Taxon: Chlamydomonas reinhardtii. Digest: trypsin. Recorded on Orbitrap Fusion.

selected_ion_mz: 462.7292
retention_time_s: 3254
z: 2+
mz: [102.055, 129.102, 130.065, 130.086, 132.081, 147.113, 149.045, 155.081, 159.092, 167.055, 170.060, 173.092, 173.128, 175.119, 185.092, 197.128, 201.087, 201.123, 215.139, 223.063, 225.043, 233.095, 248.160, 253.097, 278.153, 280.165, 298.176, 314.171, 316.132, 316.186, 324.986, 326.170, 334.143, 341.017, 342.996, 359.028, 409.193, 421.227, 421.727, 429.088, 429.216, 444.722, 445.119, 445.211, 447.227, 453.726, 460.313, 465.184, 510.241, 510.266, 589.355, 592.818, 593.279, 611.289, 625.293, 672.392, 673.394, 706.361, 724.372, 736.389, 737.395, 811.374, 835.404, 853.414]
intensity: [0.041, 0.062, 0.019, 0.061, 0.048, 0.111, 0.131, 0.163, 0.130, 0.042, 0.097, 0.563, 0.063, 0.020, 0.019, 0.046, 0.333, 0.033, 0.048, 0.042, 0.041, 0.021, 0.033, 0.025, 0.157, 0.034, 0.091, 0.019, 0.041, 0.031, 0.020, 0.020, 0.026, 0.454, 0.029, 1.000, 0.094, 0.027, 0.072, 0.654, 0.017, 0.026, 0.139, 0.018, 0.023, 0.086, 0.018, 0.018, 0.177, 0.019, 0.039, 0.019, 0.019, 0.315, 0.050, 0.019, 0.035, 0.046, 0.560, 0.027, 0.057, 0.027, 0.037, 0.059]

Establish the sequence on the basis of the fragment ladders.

The precursor ion (m/z 462.7292, charge 2+) has a neutral mass of 923.444 Da.

y series, C-terminal end first, starting from the mass of water plus a proton (19.018):
y1 147.113: +128.095 = K
y2 278.153: +131.040 = M
y3 409.193: +131.040 = M
y4 510.241: +101.048 = T
y5 611.289: +101.048 = T
y6 724.372: +113.083 = L/I
y7 853.414: +129.042 = E
Subtract the last y ion from the whole peptide (MH+): 71.04 = A

b ladder as read from the N-terminus, with a proton (1.007) as the base:
b2 201.087: +200.080 = a gap that may be A + E, or C + P (this step gives no order)
b3 314.171: +113.084 = L/I

With a calculated mass of 923.446 Da, AELTTMMK is the matched peptide. Telling L from I takes more than these masses.

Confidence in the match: 0.99
Identified fragments: 173.09 -> a2 | 724.37 -> y6 | 201.09 -> b2 | 611.29 -> y5 | 510.24 -> y4 | 278.15 -> y2 | 147.11 -> y1 | 409.19 -> y3 | 298.18 -> internal-LTT-H2O | 453.73 -> parent-H2O^2 | 129.10 -> y1-H2O | 130.09 -> y1-NH3 | 853.41 -> y7 | 706.36 -> y6-H2O | 102.06 -> imm(E) | 316.13 -> internal-TTM-H2O | 835.40 -> y7-H2O | 316.19 -> internal-LTT | 334.14 -> internal-TTM | 447.23 -> internal-LTTM | 593.28 -> y5-H2O | 314.17 -> b3 | 465.18 -> internal-TTMM